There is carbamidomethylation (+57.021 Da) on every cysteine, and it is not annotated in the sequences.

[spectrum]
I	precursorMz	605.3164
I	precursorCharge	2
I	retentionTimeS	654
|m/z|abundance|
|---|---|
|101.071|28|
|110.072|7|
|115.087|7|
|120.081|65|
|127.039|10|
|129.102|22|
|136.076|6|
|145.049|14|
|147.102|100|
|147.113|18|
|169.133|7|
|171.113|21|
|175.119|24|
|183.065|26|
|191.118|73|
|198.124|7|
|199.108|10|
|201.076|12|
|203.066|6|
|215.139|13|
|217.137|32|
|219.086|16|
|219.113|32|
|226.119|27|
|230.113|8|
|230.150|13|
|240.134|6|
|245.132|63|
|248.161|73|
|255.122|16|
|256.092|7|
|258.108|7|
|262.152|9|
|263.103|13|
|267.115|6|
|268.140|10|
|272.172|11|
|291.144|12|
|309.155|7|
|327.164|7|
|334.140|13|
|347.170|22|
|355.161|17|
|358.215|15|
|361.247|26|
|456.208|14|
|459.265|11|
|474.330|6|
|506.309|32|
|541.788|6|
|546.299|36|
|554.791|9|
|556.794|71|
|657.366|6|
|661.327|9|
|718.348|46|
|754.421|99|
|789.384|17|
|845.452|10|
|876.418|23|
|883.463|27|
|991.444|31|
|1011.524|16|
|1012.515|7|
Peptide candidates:
1) TPQEPVSAQPR | confident
Molecular formula: C51H84N16O18
Backbone bonds with an ion: 7 of 10
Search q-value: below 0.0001
Protein's organism: Chlamydomonas reinhardtii
Observed mass: 1208.618 Da
Labelled peaks: 101.071 imm. Q, 171.113 a2, 175.119 y1, 199.108 b2, 272.172 y2, 309.155 b3-H2O, 327.164 b3, 456.208 b4, 554.791 y10(2+), 657.366 y6, 754.421 y7, 883.463 y8, 1011.524 y9

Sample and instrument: Species sampled: Chlamydomonas reinhardtii. The sample: strain: 21gr (CC-1690, mt+); genotype: wild type; material: cilia. Proteolysis was carried out with trypsin. Fragmentation by HCD; spectra measured on Q Exactive HF.